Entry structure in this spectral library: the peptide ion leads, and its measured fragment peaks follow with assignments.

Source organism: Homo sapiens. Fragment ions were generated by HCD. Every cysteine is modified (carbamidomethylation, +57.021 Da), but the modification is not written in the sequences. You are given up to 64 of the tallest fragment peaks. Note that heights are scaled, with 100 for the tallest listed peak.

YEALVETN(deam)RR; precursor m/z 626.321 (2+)
112.087 3 imm R-NH3
136.076 54 imm Y
175.119 34 y1
181.098 17
229.118 2 int(VE)
239.095 2
265.119 27 a2
271.188 3
275.103 7 b2-H2O
284.009 3
292.130 33
293.113 41 b2
313.210 15 y2-H2O
314.196 3 y2-NH3
331.221 100 y2
338.675 2 y5(2+)
363.168 14
364.151 51 b3
388.206 3 y6(2+)
444.750 6 y7(2+)
446.251 2 y3
449.238 10 a4
463.220 4
477.233 16 b4
480.269 53 y8(2+)
529.288 3 y4-H2O
530.272 7 y4-NH3
536.284 3
544.789 7 y9(2+)
547.296 10 y4
548.308 10 a5
576.304 11 b5
593.351 3
604.808 2
605.311 6
608.802 3
616.305 2
617.314 14 prec-H2O(2+)
619.328 6
629.316 3
658.330 6 y5-H2O
659.312 19 y5-NH3
676.334 7 y5
690.363 7
705.347 7 b6
715.370 2
757.391 7 y6-H2O
758.377 15 y6-NH3
775.404 7 y6
785.420 3
791.415 21
871.461 9 y7-NH3
890.483 13
891.500 6
899.490 6
903.404 3 b8-H2O
921.416 16 b8
942.511 13 y8-NH3
943.502 10
959.522 7 y8
961.523 48
1072.557 8
1077.521 3 b9
1095.534 10
Confidence: confident, 99%